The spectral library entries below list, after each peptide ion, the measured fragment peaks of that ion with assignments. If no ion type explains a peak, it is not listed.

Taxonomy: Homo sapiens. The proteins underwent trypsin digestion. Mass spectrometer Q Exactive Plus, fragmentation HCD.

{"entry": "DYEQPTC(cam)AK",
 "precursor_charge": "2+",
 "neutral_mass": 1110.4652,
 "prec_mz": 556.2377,
 "mz_array": [101.071,102.055,129.102,130.086,136.076,147.113,218.150,240.097,251.102,258.108,261.087,279.097,288.643,341.127,343.668,359.135,378.180,408.139,430.174,479.228,558.273,576.280,686.328,687.313,815.369,833.382],
 "intensity_array": [6.6,8.5,30.9,7.5,18.5,10.6,5.0,13.6,100.0,5.5,3.8,23.4,5.0,6.5,3.2,6.1,16.2,6.2,6.5,10.1,6.9,61.8,7.4,20.4,5.4,10.0],
 "ann": ["imm(Q)","imm(E)","y1-H2O","y1-NH3","imm(Y)","y1","y2","int. EQ-H2O","a2","int. EQ","b2-H2O","b2","y5++","int. PTC(cam)-H2O","y6-H2O++","int. PTC(cam)","y3","b3","int. PTC(cam)A","y4","y5-H2O","y5","y6-H2O","y6-NH3","y7-H2O","y7"]}
How sure: 99%

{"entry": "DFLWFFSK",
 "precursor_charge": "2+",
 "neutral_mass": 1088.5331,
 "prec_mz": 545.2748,
 "mz_array": [120.081,129.102,130.086,147.113,159.091,216.134,234.145,235.107,263.103,272.176,300.170,306.159,334.155,381.213,447.240,481.223,528.281,714.357,827.440],
 "intensity_array": [43.5,22.4,12.0,18.8,11.1,3.8,19.8,100.0,32.3,4.5,15.8,6.8,10.6,23.8,4.5,4.1,27.6,20.3,15.7],
 "ann": ["imm(F)","y1-H2O","y1-NH3","y1","imm(W)","y2-H2O","y2","a2","b2","int. LW-CO","int. LW","int. WF-CO","int. WF","y3","int. FLW","int. WFF","y4","y5","y6"]}
How sure: 99%

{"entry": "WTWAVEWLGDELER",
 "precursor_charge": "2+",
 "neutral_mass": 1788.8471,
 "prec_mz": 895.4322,
 "mz_array": [159.092,175.119,258.124,270.123,288.135,456.201,527.238,546.288,718.335,831.416,1017.492,1146.551,1245.588,1316.633,1502.716],
 "intensity_array": [100.0,80.1,32.3,27.3,37.5,30.0,28.1,46.1,77.5,30.7,81.6,94.5,64.6,50.3,27.7],
 "ann": ["imm(W)","y1","int. WA","b2-H2O","b2","b3-H2O","b4-H2O","y4","y6","y7","y8","y9","y10","y11","y12"]}
How sure: 99%

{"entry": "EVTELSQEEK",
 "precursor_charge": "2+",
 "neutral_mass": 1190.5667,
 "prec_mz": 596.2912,
 "mz_array": [101.071,102.055,129.102,130.086,147.113,201.123,203.102,211.107,213.087,216.097,229.118,231.097,241.082,258.144,259.092,276.155,312.155,345.140,387.188,405.197,441.199,515.241,516.231,533.251,620.288,715.363,716.346,733.371,862.418,963.459],
 "intensity_array": [7.2,25.2,30.8,8.0,21.6,100.0,17.7,16.4,16.0,9.9,15.1,42.1,5.7,14.9,6.1,14.8,26.2,9.0,19.2,12.4,10.4,4.8,7.8,7.9,67.4,4.9,4.9,61.4,19.4,41.3],
 "ann": ["imm(Q)","a1","y1-H2O","y1-NH3","y1","a2","int. TE-CO","b2-H2O","int. TE-H2O","int. SQ","b2","int. TE","int. EE-H2O","y2-H2O","int. EE","y2","b3-H2O","int. SQE","y3-H2O","y3","b4-H2O","y4-H2O","y4-NH3","y4","y5","y6-H2O","y6-NH3","y6","y7","y8"]}
How sure: 99%

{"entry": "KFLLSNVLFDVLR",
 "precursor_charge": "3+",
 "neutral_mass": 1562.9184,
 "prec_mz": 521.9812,
 "mz_array": [120.081,158.092,175.119,199.180,227.175,235.108,261.160,263.101,271.176,288.203,387.270,389.253,502.295,571.365,649.366,686.385,703.414,762.446,785.464,802.478],
 "intensity_array": [52.2,6.8,39.4,13.2,8.2,5.2,8.0,9.2,7.5,6.7,47.6,7.1,33.1,5.8,100.0,17.9,27.8,34.5,7.8,23.9],
 "ann": ["imm(F)","y1-NH3","y1","int. LL-CO","int. LL","int. FD-CO","int. FL","int. FD","y2-NH3","y2","y3","b3","y4","b5-H2O","y5","b6-NH3","b6","y6","b7-NH3","b7"]}
How sure: 99%